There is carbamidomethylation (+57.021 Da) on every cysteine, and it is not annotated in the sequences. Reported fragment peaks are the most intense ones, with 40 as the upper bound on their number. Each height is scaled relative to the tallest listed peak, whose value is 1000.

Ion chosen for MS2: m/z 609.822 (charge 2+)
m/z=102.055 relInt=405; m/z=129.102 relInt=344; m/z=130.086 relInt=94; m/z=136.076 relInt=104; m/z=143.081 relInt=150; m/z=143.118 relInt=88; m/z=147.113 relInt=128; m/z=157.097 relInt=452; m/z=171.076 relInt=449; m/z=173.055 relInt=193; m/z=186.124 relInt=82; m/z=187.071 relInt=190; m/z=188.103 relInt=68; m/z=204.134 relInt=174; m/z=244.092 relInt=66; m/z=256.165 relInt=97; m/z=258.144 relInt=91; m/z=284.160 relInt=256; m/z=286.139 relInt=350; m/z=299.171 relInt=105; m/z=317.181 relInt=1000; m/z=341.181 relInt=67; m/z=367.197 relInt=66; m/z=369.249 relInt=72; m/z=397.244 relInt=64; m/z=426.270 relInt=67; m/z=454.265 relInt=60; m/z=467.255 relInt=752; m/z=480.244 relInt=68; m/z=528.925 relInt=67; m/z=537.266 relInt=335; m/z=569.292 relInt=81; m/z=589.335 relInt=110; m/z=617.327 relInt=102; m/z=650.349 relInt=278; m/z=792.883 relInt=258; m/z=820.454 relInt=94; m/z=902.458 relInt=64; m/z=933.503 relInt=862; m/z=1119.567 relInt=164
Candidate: VGEP(ox)GIIGYP(ox)GK
Certainty: 90%
Next best: none found
Molecular formula: C55H87N13O18; Calculated mass: 1217.6292 Da; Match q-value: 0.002; Protein's organism: Brugia malayi; Neutral mass: 1217.629 Da; Order not shown by the fragments: G5-I6
Peak assignments:
317.181 y(3)
933.503 y(9)
467.255 y(9)^2
157.097 b(2)
171.076 internal P(ox)G
102.055 imm E
286.139 b(3)
129.102 a(2)
537.266 y(5)
650.349 y(6)
284.160 internal P(ox)GI
187.071 internal GE
204.134 y(2)
1119.567 y(11)
143.081 internal P(ox)G-CO
147.113 y(1)
299.171 y(3)-H2O
136.076 imm Y
617.327 internal P(ox)GIIGY
820.454 y(8)
130.086 y(1)-NH3
258.144 a(3)
186.124 y(2)-H2O
569.292 b(6)
480.244 y(4)
397.244 internal P(ox)GII
902.458 b(9)
454.265 internal P(ox)GIIG

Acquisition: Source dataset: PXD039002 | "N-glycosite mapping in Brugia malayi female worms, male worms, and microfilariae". Sample: Brugia malayi. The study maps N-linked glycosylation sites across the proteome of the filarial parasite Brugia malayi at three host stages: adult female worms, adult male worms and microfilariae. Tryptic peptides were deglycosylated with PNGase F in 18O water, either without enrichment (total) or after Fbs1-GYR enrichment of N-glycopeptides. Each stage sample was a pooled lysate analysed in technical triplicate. The sample: material: whole worms; time: adult male; treatment: PNGase F deglycosylation in 18O water; extract: total tryptic peptides (no enrichment). Peptides were produced with trypsin as the protease. Run on Q Exactive.